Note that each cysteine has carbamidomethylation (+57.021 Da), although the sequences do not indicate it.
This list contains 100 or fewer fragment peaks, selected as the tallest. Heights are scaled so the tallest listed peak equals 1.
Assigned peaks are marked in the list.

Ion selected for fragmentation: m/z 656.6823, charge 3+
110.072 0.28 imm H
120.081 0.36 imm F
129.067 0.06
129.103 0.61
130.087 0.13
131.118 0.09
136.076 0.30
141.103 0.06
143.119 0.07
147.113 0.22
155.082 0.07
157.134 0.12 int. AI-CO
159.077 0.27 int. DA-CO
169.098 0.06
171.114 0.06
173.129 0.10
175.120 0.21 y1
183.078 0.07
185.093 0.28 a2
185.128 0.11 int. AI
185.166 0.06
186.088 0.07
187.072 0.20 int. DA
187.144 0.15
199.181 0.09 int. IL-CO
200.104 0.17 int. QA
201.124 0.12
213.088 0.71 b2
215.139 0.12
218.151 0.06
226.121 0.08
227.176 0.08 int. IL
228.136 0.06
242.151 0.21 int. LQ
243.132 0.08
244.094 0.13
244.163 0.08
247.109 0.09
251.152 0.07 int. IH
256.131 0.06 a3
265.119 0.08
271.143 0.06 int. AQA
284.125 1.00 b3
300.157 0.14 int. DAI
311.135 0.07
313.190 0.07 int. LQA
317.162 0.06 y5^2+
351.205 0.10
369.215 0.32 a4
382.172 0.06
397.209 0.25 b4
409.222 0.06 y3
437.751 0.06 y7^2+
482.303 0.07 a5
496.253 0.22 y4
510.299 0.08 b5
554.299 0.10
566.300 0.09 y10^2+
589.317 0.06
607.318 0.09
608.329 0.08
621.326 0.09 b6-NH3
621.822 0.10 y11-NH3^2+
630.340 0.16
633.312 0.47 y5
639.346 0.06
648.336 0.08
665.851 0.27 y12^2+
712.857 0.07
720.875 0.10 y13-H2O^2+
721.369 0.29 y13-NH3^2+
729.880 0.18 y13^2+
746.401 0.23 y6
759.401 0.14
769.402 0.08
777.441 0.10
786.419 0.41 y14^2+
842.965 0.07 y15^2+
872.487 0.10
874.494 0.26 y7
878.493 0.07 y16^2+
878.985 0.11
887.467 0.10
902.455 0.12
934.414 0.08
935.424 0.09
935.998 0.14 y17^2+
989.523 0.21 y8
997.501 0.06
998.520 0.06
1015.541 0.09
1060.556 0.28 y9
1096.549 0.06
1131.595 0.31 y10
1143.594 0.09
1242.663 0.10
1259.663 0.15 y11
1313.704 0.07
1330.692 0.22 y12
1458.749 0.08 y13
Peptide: PDAILQAQAADKIHSSFR (prob. 0.99)
Matched intensity: 64%
From protein: Plasminogen activator inhibitor 2 (SERPINB2, P05120)
Protein positions: 91-108
Neutral mass: 1967.025 Da
Specificity: one end was not made by the enzyme
Order not fixed by the main ion series: S16-F17

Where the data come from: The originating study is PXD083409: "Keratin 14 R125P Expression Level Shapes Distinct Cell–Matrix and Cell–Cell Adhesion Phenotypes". Species: Homo sapiens. Cells grown 72 h, crosslinked with DTBP, lysed in RIPA, cell bodies washed off, adhesion complexes scraped, acetone-precipitated, in-gel trypsin digested; nanoLC-MS/MS (UltiMate 3000, Q Exactive HF, 60 min gradient), Mascot/Scaffold spectral counting. Sample conditions: material: integrin adhesion complexes from keratinocytes; time: 72 h culture; extract: DTBP-crosslinked integrin adhesion complex isolation, in-gel trypsin digestion. Digest: trypsin. Instrument of acquisition: Q Exactive HF.